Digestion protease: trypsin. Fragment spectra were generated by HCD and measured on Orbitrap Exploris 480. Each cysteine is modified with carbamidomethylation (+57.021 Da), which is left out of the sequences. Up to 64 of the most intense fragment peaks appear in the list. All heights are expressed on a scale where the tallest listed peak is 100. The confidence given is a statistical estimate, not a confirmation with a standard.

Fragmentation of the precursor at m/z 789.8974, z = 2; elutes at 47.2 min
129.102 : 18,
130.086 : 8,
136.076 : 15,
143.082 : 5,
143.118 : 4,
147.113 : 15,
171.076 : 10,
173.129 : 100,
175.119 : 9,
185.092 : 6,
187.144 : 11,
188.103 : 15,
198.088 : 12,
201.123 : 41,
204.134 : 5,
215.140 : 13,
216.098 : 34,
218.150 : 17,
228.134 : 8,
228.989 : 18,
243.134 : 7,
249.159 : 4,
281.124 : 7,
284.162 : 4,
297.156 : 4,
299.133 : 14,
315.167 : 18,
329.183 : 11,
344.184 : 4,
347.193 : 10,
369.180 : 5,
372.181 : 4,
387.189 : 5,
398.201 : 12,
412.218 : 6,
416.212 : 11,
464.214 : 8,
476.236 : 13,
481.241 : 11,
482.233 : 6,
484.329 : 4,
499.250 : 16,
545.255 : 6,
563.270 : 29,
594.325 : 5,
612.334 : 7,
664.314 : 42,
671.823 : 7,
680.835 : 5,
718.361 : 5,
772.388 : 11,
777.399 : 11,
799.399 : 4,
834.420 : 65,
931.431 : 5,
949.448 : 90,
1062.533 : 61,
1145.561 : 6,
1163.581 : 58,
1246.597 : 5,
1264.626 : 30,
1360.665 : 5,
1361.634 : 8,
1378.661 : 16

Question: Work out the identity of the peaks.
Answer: 147.113 -> y1, 218.150 -> y2, 347.193 -> y3, 476.236 -> y4, 563.270 -> y5, 664.314 -> y6, 777.399 -> y7, 834.420 -> y8, 949.448 -> y9, 1062.533 -> y10, 1163.581 -> y11, 1264.626 -> y12, 1378.661 -> y13, 201.123 -> b2, 315.167 -> b3, 416.212 -> b4, 1361.634 -> b13, 129.102 -> y1-H2O, 130.086 -> y1-NH3, 329.183 -> y3-H2O, 545.255 -> y5-H2O, 931.431 -> y9-H2O, 1145.561 -> y11-H2O, 1360.665 -> y13-H2O, 680.835 -> y13-H2O^2, 297.156 -> b3-H2O, 398.201 -> b4-H2O, 499.250 -> b5-H2O, 612.334 -> b6-H2O, 173.129 -> a2, 187.144 -> TL-CO internal, 188.103 -> NT-CO internal, 198.088 -> NT-H2O internal, 215.140 -> TL internal, 216.098 -> NT internal, 228.134 -> LN internal, 387.189 -> TLN[+0.9840]G internal

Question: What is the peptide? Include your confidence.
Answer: SLNTTLN[+0.9840]GLTSEEAK
Confidence: 99%

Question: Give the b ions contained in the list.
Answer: b2, b3, b4 and b13.